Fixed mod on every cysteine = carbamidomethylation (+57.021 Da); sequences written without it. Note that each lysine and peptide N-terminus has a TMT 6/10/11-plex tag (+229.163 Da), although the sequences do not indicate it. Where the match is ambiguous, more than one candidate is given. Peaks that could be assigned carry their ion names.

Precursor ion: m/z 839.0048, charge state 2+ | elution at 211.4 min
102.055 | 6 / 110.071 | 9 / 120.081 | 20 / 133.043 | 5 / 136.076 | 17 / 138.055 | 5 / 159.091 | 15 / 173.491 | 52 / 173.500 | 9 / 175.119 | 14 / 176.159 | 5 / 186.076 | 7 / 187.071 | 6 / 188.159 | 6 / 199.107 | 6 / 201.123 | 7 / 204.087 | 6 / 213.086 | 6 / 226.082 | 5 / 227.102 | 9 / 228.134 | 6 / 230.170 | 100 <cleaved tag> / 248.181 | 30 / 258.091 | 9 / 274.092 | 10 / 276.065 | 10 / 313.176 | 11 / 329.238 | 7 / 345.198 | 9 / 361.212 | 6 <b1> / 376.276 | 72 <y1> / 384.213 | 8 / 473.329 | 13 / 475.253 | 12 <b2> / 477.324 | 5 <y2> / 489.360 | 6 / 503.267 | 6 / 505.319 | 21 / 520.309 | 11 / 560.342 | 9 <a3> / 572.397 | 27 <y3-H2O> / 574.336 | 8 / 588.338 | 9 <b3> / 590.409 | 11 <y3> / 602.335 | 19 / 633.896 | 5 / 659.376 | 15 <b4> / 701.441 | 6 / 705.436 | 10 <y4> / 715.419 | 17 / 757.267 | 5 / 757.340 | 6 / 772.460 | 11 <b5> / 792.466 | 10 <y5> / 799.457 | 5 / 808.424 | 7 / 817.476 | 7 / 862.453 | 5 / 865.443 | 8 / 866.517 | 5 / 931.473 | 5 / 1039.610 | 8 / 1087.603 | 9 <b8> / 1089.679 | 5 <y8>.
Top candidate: MNIALLSDLTK
Confidence: 0.99
Theoretical neutral mass: 1675.9948 Da; Matched intensity: 39%; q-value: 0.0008; Precursor neutral mass: 1675.995 Da; Residues the ladder does not order: none

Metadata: Species of origin: Sus scrofa domesticus. Sample details: strain: Large White; material: myocardial tissue. Digestion of the proteins employed trypsin. Instrument = Orbitrap Fusion; fragmentation = HCD.